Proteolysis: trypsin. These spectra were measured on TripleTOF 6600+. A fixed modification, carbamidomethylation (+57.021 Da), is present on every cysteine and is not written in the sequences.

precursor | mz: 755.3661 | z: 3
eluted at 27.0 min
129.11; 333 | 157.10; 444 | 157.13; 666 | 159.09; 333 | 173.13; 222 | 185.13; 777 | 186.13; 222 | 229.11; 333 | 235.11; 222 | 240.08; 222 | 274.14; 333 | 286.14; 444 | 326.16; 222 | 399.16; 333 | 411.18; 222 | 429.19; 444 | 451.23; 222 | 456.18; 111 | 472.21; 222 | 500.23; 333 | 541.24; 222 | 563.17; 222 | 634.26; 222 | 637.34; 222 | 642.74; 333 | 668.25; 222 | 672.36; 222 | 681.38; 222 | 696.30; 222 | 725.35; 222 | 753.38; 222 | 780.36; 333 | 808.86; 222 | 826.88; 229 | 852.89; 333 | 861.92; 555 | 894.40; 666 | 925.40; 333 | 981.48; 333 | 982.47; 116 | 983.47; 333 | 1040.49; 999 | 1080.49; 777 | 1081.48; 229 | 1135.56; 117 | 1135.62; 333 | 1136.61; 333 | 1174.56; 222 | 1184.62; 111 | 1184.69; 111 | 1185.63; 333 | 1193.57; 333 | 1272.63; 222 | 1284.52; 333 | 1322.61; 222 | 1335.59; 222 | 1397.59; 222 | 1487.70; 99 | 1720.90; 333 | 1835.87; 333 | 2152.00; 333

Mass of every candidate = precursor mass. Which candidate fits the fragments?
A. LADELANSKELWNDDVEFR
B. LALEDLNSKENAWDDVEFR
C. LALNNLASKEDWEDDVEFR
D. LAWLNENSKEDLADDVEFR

A, peptide LADELANSKELWNDDVEFR. Matching b and y ions: 12 for A, 5 for B, 4 for C and 4 for D.

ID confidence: 99%
Annotated peaks:
157.13,a2
159.09,immonium W
185.13,b2
411.18,b4-18
429.19,b4
451.23,y3
780.36,y6
852.89,y14-18(2+)
861.92,y14(2+)
894.40,y7
1040.49,y17(2+)
1080.49,y8
1184.62,b11
1193.57,y9
1322.61,y10
1835.87,y15